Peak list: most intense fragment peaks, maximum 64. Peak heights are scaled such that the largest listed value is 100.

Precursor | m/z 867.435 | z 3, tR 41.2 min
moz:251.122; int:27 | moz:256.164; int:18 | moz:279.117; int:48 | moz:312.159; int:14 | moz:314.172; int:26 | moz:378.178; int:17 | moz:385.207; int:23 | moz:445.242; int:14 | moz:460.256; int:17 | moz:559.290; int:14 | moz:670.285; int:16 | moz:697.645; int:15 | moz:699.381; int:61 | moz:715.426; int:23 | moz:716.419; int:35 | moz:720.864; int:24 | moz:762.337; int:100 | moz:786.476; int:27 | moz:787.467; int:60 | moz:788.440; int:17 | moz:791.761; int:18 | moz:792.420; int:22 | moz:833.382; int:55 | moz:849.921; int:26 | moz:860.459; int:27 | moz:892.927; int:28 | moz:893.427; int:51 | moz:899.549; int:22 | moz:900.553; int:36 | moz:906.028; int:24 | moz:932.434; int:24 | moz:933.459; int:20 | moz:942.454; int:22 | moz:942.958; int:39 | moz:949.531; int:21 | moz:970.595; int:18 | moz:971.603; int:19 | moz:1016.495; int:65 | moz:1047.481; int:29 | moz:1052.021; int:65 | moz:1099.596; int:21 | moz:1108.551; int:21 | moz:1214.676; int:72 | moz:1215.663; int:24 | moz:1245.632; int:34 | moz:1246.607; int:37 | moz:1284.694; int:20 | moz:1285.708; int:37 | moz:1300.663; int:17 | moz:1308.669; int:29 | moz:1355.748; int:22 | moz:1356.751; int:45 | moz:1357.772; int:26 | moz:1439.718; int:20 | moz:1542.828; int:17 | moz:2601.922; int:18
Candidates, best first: unknown
Neutral mass: 2599.283 Da

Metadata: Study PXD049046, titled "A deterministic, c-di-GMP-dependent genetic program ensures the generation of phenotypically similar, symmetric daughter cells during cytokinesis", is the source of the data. Species sampled: Myxococcus xanthus. Conditions of this sample: material: cells; treatment: biotin 100 µM and cephalexin 35 µg/ml; time: 4 h; medium: 1% CTT liquid medium; extract: streptavidin enrichment of biotinylated proteins, on-bead tryptic digest. Protease used: trypsin. Fragmentation: HCD; instrument: Orbitrap Exploris 480.